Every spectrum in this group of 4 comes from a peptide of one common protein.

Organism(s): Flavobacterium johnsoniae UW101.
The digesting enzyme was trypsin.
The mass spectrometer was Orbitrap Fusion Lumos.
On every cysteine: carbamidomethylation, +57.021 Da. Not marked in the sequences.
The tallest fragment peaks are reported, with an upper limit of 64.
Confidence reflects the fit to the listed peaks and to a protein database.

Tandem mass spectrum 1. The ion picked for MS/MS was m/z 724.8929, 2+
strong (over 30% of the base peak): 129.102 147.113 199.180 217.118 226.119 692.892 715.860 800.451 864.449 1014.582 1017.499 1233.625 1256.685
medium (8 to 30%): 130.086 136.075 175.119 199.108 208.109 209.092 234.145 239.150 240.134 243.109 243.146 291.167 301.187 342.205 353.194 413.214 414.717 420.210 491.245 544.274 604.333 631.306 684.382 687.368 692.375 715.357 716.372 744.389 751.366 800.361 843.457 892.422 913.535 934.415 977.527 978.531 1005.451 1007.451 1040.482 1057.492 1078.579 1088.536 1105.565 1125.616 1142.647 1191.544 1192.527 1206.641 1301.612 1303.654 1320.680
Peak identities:
mz,ion
147.113,y1 +K
234.145,y2 +S
291.167,y3 +G
420.210,y4 +E
491.245,y5 +A
604.333,y6 +L
751.366,y7 +M(+15.99)
864.449,y8 +L
977.527,y9 +I
1078.579,y10 +T
1206.641,y11 +Q
1320.680,y12 +N
243.146,b2 +KN
129.102,y1-H2O
130.086,y1-NH3
217.118,y2-NH3
687.368,y7-CH4SO
800.451,y8-CH4SO
913.535,y9-CH4SO
1014.582,y10-CH4SO
1142.647,y11-CH4SO
1256.685,y12-CH4SO
1303.654,y12-NH3
226.119,b2-NH3
353.194,b3-H2O
414.717,b7-NH3^2
692.892,precursor-CH4SO^2
716.372,precursor-NH3^2
Proposed sequence: KNQTILM(+15.99)LAEGSK (high)

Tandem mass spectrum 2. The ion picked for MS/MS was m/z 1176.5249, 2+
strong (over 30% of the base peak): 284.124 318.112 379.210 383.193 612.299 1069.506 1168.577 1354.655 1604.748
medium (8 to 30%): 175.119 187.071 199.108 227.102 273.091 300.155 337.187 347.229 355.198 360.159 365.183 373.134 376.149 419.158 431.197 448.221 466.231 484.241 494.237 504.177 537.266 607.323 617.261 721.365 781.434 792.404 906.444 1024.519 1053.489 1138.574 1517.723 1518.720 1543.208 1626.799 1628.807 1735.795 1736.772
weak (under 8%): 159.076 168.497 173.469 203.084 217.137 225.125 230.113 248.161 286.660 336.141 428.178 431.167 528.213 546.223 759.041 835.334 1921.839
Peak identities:
mz,ion
175.119,y1 +R
379.210,y3 +GF
494.237,y4 +D
607.323,y5 +I
721.365,y6 +N
792.404,y7 +A
906.444,y8 +N
1069.506,y9 +Y
1168.577,y10 +V
1354.655,y11 +W
1517.723,y12 +Y
1604.748,y13 +S
1735.795,y14 +M
187.071,b2 +DA
318.112,b3 +M
431.197,b4 +I
546.223,b5 +D
617.261,b6 +A
835.334,b8 +MS
528.213,b5-H2O
159.076,a2
203.084,internal AM
300.155,internal IDA
360.159,internal MID
448.221,internal VYNA
1518.720,y12 iso1
Proposed sequence: DAMIDAMSYWVYNANIDGFR (high)

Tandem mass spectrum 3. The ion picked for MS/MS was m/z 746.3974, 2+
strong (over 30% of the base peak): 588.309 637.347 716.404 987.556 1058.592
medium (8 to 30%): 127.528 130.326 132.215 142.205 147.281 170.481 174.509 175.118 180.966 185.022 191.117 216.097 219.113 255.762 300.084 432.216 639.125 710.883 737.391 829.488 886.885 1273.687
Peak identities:
mz,ion
175.118,y1 +R
432.216,y3 +QE
588.309,y5 +GV
716.404,y6 +K
829.488,y7 +L
987.556,y9 +GT
1058.592,y10 +A
1273.687,y12 +SQ
637.347,y12^2
710.883,y13^2 +F
219.113,b2 +AF
191.117,a2
737.391,precursor-H2O^2
216.097,internal SQ
Proposed sequence: AFSQAGTLKGVQER (high)

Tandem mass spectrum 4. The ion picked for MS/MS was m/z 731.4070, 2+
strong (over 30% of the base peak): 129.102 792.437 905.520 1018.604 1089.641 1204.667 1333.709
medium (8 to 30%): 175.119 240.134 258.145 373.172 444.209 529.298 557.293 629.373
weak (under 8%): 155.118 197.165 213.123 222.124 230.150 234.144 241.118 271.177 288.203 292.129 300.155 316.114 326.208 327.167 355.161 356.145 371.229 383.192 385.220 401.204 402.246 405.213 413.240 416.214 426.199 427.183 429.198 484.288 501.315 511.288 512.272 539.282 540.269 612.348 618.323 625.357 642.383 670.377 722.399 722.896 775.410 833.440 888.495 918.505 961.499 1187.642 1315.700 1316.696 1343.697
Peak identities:
mz,ion
175.119,y1 +R
288.203,y2 +I
402.246,y3 +N
501.315,y4 +V
629.373,y5 +Q
792.437,y6 +Y
905.520,y7 +I
1018.604,y8 +I
1089.641,y9 +A
1204.667,y10 +D
1333.709,y11 +E
258.145,b2 +KE
373.172,b3 +D
444.209,b4 +A
557.293,b5 +I
670.377,b6 +I
833.440,b7 +Y
961.499,b8 +Q
271.177,y2-NH3
385.220,y3-NH3
484.288,y4-NH3
612.348,y5-NH3
775.410,y6-NH3
888.495,y7-NH3
1187.642,y10-NH3
1315.700,y11-H2O
1316.696,y11-NH3
240.134,b2-H2O
241.118,b2-NH3
355.161,b3-H2O
356.145,b3-NH3
426.199,b4-H2O
427.183,b4-NH3
539.282,b5-H2O
540.269,b5-NH3
230.150,a2
416.214,a4
529.298,a5
642.383,a6
722.399,precursor-H2O^2
722.896,precursor-NH3^2
292.129,internal YQ
300.155,internal DAI
316.114,internal EDA
405.213,internal IYQ
413.240,internal DAII
429.198,internal EDAI
Proposed sequence: KEDAIIYQVNIR (high)

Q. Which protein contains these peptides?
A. Candidate alpha glycosidase Glycoside hydrolase family 13 (Fjoh_1210, A5FKM1).

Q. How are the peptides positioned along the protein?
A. KEDAIIYQVNIR (47-58), AFSQAGTLKGVQER (59-72), DAMIDAMSYWVYNANIDGFR (191-210), KNQTILMLAEGSK (234-246).

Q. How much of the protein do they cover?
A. Of 460 residues, they cover 59 (13%).